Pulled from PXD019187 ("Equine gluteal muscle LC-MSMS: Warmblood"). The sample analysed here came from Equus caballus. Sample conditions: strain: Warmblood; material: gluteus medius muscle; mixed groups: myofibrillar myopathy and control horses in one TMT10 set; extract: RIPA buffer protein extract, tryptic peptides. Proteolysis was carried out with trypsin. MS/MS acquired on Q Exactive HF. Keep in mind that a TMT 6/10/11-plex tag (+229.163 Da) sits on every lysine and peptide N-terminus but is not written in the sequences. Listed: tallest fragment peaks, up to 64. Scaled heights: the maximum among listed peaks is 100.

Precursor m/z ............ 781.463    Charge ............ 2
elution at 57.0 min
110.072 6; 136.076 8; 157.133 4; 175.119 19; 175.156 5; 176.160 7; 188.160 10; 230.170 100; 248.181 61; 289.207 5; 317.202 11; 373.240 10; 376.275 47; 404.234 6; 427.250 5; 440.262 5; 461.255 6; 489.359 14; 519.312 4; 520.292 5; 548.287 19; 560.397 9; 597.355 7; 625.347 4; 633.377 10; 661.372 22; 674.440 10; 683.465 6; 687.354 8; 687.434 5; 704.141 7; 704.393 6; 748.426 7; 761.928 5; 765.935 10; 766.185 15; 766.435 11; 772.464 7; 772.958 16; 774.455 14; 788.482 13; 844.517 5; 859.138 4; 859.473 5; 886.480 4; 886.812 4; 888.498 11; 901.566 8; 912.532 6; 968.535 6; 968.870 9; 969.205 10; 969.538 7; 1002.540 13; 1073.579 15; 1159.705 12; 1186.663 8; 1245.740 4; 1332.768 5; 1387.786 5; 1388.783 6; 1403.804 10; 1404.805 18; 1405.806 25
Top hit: SSGSLLNNAIK (0.99)
Mods: only the fixed ones
Chemical formula: C62[13C]8H122N16[15N]2O21
Monoisotopic mass: 1560.9241 Da
Share of listed intensity explained: 50%
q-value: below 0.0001
Fragment annotation: {"y1": 376.275, "y2": 489.359, "y3": 560.397, "y4": 674.440, "y5": 788.482, "y6": 901.566, "y10": 1245.740, "b1": 317.202, "b2": 404.234, "b3": 461.255, "b4": 548.287, "b5": 661.372, "b6": 774.455, "b7": 888.498, "b8": 1002.540, "b9": 1073.579, "b10": 1186.663, "a1": 289.207, "a4": 520.292, "a5": 633.377, "prec-H2O++": 772.464, "prec-NH3++": 772.958, "intact tag": 230.170}